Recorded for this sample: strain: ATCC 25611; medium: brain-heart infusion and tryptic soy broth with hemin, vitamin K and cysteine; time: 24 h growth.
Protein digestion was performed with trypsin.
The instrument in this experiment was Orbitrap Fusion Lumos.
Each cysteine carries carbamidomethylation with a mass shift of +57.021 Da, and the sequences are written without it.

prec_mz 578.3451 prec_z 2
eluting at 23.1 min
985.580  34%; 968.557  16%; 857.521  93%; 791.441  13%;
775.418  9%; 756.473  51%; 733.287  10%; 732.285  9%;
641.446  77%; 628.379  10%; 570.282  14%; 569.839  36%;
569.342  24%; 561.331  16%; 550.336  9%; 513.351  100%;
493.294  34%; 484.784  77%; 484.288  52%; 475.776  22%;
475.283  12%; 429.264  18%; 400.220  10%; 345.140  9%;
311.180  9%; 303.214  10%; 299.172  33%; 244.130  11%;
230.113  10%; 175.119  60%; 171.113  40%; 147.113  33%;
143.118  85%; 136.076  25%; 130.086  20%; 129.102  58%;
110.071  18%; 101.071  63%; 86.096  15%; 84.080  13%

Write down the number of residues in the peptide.
Its length is 10 residues.

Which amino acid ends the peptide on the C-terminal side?
The residue is arginine (R).

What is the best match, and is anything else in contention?
GLQTDKPLKR
Match confidence: very strong, 99%

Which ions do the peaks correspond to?
175.119 y1+, 303.214 y2+, 513.351 y4+, 641.446 y5+, 756.473 y6+, 857.521 y7+, 429.264 y7++, 985.580 y8+, 493.294 y8++, 171.113 b2+, 299.172 b3+, 400.220 b4+, 968.557 y8-NH3+, 484.288 y8-H2O++, 484.784 y8-NH3++, 143.118 a2+, 569.342 parent-H2O++, 569.839 parent-NH3++, 230.113 QT internal, 244.130 DK internal, 345.140 QTD internal, 84.080 K-NH3 immonium, 86.096 L/I immonium, 101.071 Q immonium